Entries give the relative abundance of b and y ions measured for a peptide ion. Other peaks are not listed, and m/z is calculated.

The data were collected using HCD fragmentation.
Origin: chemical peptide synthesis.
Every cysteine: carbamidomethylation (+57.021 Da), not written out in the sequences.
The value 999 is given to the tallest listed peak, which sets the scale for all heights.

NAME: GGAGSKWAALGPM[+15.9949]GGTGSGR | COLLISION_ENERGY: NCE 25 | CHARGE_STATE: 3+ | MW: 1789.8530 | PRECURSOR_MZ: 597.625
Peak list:
175.119:10 (y1+)
186.087:13 (b3+)
232.140:12 (y2+)
243.109:6 (b4+)
319.172:9 (y3+)
330.141:18 (b5+)
358.180:13 (b8++)
369.664:23 (y8++)
376.194:57 (y4+)
393.698:30 (b9++)
418.190:999 (y9++)
446.701:728 (y10++)
450.240:14 (b10++)
458.236:24 (b6+)
477.242:49 (y5+)
478.751:40 (b11++)
503.243:166 (y11++)
527.277:37 (b12++)
534.263:90 (y6+)
538.761:33 (y12++)
574.280:16 (y13++)
591.284:378 (y7+)
600.795:25 (b13++)
629.306:15 (b14++)
644.315:26 (b7+)
667.320:13 (y14++)
715.352:72 (b8+)
731.367:25 (y15++)
738.320:85 (y8+)
774.883:15 (y16++)
786.389:228 (b9+)
803.394:41 (y17++)
835.373:130 (y9+)
838.912:7 (y18++)
892.394:127 (y10+)
899.473:295 (b10+)
956.495:271 (b11+)
1005.478:15 (y11+)

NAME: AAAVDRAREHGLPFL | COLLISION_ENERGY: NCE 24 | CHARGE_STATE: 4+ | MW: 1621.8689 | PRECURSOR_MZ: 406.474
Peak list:
132.102:179 (y1+)
143.081:21 (b2+)
214.119:3 (b3+)
279.170:12 (y2+)
359.856:6 (b10+++)
376.223:9 (y3+)
378.864:57 (b11+++)
406.230:50 (b8++)
416.558:126 (b12+++)
448.909:20 (b13+++)
470.752:2 (b9++)
494.272:4 (y13+++)
497.932:2 (b14+++)
567.792:245 (b11++)
624.334:999 (b12++)
672.860:4 (b13++)

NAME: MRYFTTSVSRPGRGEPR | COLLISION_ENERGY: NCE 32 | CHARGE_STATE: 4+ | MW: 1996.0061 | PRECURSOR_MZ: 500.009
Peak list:
175.119:66 (y1+)
272.172:759 (y2+)
288.149:62 (b2+)
337.853:17 (y9+++)
350.168:28 (b5++)
370.876:9 (y10+++)
384.709:54 (y7++)
399.886:21 (y11+++)
433.569:39 (y12+++)
451.212:38 (b3+)
458.236:50 (y4+)
467.252:98 (y13+++)
506.276:34 (y9++)
513.933:74 (b13+++)
516.274:108 (y14+++)
532.940:32 (b14+++)
555.810:30 (y10++)
570.629:325 (y15+++)
575.955:999 (b15+++)
598.281:103 (b4+)
599.326:73 (y11++)
608.305:15 (b16+++)
615.308:51 (b10++)
649.850:45 (y12++)
699.328:65 (b5+)
800.376:22 (b6+)
887.408:29 (b7+)

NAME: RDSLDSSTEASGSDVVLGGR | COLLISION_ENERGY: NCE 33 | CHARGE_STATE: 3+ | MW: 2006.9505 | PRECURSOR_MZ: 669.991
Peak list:
175.119:115 (y1+)
232.140:105 (y2+)
272.135:112 (b2+)
289.162:604 (y3+)
402.246:576 (y4+)
472.251:164 (b4+)
496.220:52 (b9++)
501.314:805 (y5+)
531.739:41 (b10++)
575.255:35 (b11++)
587.278:680 (b5+)
600.383:657 (y6+)
674.310:367 (b6+)
715.410:428 (y7+)
761.342:392 (b7+)
802.442:344 (y8+)
859.463:999 (y9+)
862.390:351 (b8+)
946.495:938 (y10+)
991.433:790 (b9+)
1017.532:449 (y11+)
1062.470:280 (b10+)
1146.575:127 (y12+)
1408.582:124 (b14+)

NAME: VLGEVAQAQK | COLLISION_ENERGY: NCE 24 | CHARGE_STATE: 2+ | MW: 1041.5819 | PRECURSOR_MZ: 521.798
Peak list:
147.113:30 (y1+)
213.160:365 (b2+)
270.181:45 (b3+)
275.171:16 (y2+)
322.690:3 (y6++)
346.208:39 (y3+)
387.211:3 (y7++)
399.224:87 (b4+)
415.722:18 (y8++)
472.264:119 (y9++)
474.267:44 (y4+)
498.292:37 (b5+)
545.304:169 (y5+)
569.329:15 (b6+)
644.373:165 (y6+)
697.388:13 (b7+)
768.425:9 (b8+)
773.415:51 (y7+)
830.437:999 (y8+)
896.484:16 (b9+)
943.521:88 (y9+)

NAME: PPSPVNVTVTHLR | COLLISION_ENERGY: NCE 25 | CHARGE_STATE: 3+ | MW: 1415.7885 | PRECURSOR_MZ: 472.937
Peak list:
175.119:69 (y1+)
195.113:43 (b2+)
213.135:68 (y3++)
263.658:218 (y4++)
282.145:43 (b3+)
288.203:87 (y2+)
313.193:193 (y5++)
363.716:296 (y6++)
379.198:58 (b4+)
413.251:74 (y7++)
425.262:270 (y3+)
470.272:69 (y8++)
478.266:227 (b5+)
519.806:24 (y9++)
526.310:999 (y4+)
565.304:51 (b11++)
568.333:398 (y10++)
592.309:885 (b6+)
611.849:233 (y11++)
621.846:31 (b12++)
625.378:817 (y5+)
660.375:719 (y12++)
691.377:443 (b7+)
726.426:815 (y6+)
792.425:222 (b8+)
825.494:107 (y7+)
891.493:72 (b9+)
939.537:72 (y8+)
992.541:28 (b10+)
1135.658:24 (y10+)

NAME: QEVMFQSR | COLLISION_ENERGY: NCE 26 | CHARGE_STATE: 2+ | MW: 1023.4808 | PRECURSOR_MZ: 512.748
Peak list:
175.119:56 (y1+)
258.108:198 (b2+)
262.151:168 (y2+)
269.143:10 (y4++)
334.663:142 (y5++)
357.177:101 (b3+)
384.197:69 (y6++)
390.210:370 (y3+)
448.718:27 (y7++)
488.217:21 (b4+)
537.278:999 (y4+)
635.286:6 (b5+)
668.318:855 (y5+)
767.387:672 (y6+)
896.429:85 (y7+)

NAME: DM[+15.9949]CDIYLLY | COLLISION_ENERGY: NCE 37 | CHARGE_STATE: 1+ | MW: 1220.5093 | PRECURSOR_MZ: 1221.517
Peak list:
263.070:999 (b2+)
295.165:29 (y2+)
423.100:555 (b3+)
538.127:899 (b4+)
651.211:158 (b5+)
814.275:60 (b6+)
927.359:10 (b7+)

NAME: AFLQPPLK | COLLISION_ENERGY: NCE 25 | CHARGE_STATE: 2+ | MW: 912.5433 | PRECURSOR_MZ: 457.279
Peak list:
147.113:37 (y1+)
219.113:434 (b2+)
260.197:12 (y2+)
291.684:6 (y5++)
332.197:123 (b3+)
348.226:86 (y6++)
357.250:45 (y3+)
421.760:54 (y7++)
454.302:999 (y4+)
460.255:42 (b4+)
582.361:160 (y5+)
695.445:489 (y6+)
767.445:9 (b7+)
842.513:24 (y7+)

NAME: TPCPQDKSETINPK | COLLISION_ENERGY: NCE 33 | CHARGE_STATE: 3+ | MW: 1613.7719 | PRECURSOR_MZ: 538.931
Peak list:
147.113:337 (y1+)
199.108:177 (b2+)
236.150:206 (y4++)
244.166:838 (y2+)
358.208:191 (y3+)
359.138:95 (b3+)
458.759:73 (y8++)
471.293:52 (y4+)
522.227:74 (b9++)
572.340:145 (y5+)
572.751:49 (b10++)
580.301:45 (y10++)
584.250:38 (b5+)
628.828:999 (y11++)
686.314:110 (b12++)
699.277:117 (b6+)
701.383:109 (y6+)
708.843:439 (y12++)
757.369:245 (y13++)
788.415:219 (y7+)
827.372:31 (b7+)
1031.537:71 (y9+)
1043.446:26 (b9+)
1256.648:68 (y11+)

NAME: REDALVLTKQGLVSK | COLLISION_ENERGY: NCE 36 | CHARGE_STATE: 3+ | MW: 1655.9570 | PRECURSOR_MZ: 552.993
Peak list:
147.113:195 (y1+)
234.145:406 (y2+)
236.611:8 (b4++)
286.151:19 (b2+)
293.153:15 (b5++)
333.213:105 (y3+)
342.687:25 (b6++)
380.240:71 (y7++)
399.229:9 (b7++)
401.178:203 (b3+)
430.764:49 (y8++)
446.297:21 (y4+)
449.753:17 (b8++)
472.215:398 (b4+)
487.306:47 (y9++)
503.319:190 (y5+)
536.840:12 (y10++)
577.830:57 (b10++)
585.299:999 (b5+)
606.341:84 (b11++)
631.377:227 (y6+)
662.883:17 (b12++)
684.367:920 (b6+)
755.933:8 (b14++)
759.472:172 (y7+)
797.452:340 (b7+)
860.520:237 (y8+)
898.499:168 (b8+)
973.604:123 (y9+)
1026.594:57 (b9+)
1072.672:21 (y10+)
1154.653:9 (b10+)

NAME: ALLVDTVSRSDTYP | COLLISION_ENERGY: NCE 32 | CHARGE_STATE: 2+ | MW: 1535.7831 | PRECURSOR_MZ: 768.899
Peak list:
116.071:999 (y1+)
185.128:795 (b2+)
279.134:271 (y2+)
298.213:791 (b3+)
397.281:99 (b4+)
512.308:33 (b5+)
613.356:34 (b6+)
738.342:56 (y6+)
799.456:23 (b8+)
825.374:243 (y7+)
924.442:139 (y8+)
955.557:71 (b9+)
1025.490:313 (y9+)
1140.517:679 (y10+)
1157.616:338 (b11+)
1239.585:362 (y11+)
1258.664:397 (b12+)
1352.669:108 (y12+)
1421.727:294 (b13+)

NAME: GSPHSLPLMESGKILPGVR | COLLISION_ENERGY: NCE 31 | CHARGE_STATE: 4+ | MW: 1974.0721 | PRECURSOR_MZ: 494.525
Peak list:
145.061:37 (b2+)
175.119:114 (y1+)
214.634:205 (y4++)
242.114:8 (b3+)
271.176:9 (y5++)
274.187:9 (y2+)
331.209:133 (y3+)
338.674:246 (b7++)
379.172:38 (b4+)
391.766:32 (y7++)
395.216:15 (b8++)
396.225:10 (y11+++)
420.277:43 (y8++)
428.262:999 (y4+)
463.793:289 (y9++)
466.204:47 (b5+)
466.271:46 (y13+++)
528.314:305 (y10++)
541.346:425 (y5+)
578.663:17 (y16+++)
579.289:216 (b6+)
593.834:555 (y11++)
650.376:150 (y12++)
654.430:445 (y6+)
661.332:30 (b13++)
676.341:50 (b7+)
698.903:147 (y13++)
717.874:61 (b14++)
782.525:46 (y7+)
789.425:218 (b8+)
798.961:30 (y15++)
839.546:67 (y8+)
920.466:35 (b9+)
926.578:131 (y9+)
1055.621:46 (y10+)
1193.562:28 (b12+)

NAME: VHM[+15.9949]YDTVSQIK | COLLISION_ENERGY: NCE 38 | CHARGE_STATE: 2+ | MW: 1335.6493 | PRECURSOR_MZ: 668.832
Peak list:
147.113:391 (y1+)
237.135:999 (b2+)
260.197:161 (y2+)
382.158:22 (b6++)
384.170:159 (b3+)
388.255:51 (y3+)
475.287:298 (y4+)
547.233:28 (b4+)
574.356:51 (y5+)
619.298:85 (y10++)
662.260:44 (b5+)
675.404:93 (y6+)
763.308:114 (b6+)
790.430:75 (y7+)
862.376:32 (b7+)
953.494:130 (y8+)
1100.529:72 (y9+)